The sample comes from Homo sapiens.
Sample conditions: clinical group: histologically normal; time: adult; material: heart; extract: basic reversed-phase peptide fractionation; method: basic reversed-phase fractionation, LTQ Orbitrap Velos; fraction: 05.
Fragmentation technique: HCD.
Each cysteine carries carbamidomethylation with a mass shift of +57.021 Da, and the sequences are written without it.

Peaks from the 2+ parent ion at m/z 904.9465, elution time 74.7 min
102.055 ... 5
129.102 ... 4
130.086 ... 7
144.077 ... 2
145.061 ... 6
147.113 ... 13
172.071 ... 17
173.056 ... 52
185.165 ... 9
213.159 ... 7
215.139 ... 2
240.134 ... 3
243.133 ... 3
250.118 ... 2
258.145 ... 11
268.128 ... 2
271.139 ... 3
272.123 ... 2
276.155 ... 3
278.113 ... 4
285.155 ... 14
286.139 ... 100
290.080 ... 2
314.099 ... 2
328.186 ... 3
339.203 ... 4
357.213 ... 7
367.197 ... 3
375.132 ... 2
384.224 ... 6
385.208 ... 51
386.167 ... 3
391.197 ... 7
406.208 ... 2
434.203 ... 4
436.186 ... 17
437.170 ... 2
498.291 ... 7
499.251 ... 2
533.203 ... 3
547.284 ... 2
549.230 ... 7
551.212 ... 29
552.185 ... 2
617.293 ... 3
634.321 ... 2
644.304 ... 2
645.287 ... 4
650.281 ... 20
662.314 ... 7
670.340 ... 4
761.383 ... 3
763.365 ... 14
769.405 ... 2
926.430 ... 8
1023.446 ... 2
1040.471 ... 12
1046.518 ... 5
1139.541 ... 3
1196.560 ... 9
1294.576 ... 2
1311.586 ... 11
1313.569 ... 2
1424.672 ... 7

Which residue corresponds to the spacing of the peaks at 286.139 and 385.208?
For a gap of 99.069, the match is valine (V), with residue mass 99.068.

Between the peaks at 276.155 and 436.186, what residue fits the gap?
The observed gap, 160.031, agrees with the residue mass of cysteine (C) with carbamidomethylation, 160.031.

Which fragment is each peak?
* 102.055 = imm. E
* 129.102 = y1-18
* 130.086 = y1-17
* 145.061 = a1
* 147.113 = y1
* 173.056 = b1
* 185.165 = int(IV-28)
* 213.159 = int(IV)
* 250.118 = int(NY-28)
* 258.145 = a2
* 268.128 = b2-18
* 271.139 = int(GVN)
* 272.123 = int(DGV)
* 276.155 = y2
* 278.113 = int(NY)
* 286.139 = b2
* 290.080 = int(CE)
* 328.186 = int(VID)
* 357.213 = a3
* 367.197 = b3-18
* 375.132 = int(VDC)
* 385.208 = b3
* 386.167 = int(DGVN)
* 391.197 = int(NYL)
* 434.203 = int(GVNY)
* 436.186 = y3
* 498.291 = b4
* 533.203 = y4-18
* 551.212 = y4
* 650.281 = y5
* 670.340 = b6
* 763.365 = y6
* 769.405 = b7
* 926.430 = y7
* 1023.446 = y8-17
* 1040.471 = y8
* 1046.518 = b9
* 1139.541 = y9
* 1196.560 = y10
* 1311.586 = y11
* 1424.672 = y12

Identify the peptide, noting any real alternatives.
{"[+43.0058]-Q[+0.9840]IVIDGVNYLVDCEK": "high"}

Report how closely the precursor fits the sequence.
The mass error is +6.8 ppm, as the calculated m/z is 904.9404.

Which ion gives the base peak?
The ion observed at m/z 286.139 is b2. It represents the first 2 residues (QI), charge 1+.

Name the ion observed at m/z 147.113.
At m/z 147.113 the ion is y1, which denotes the last residue (K), charge 1+.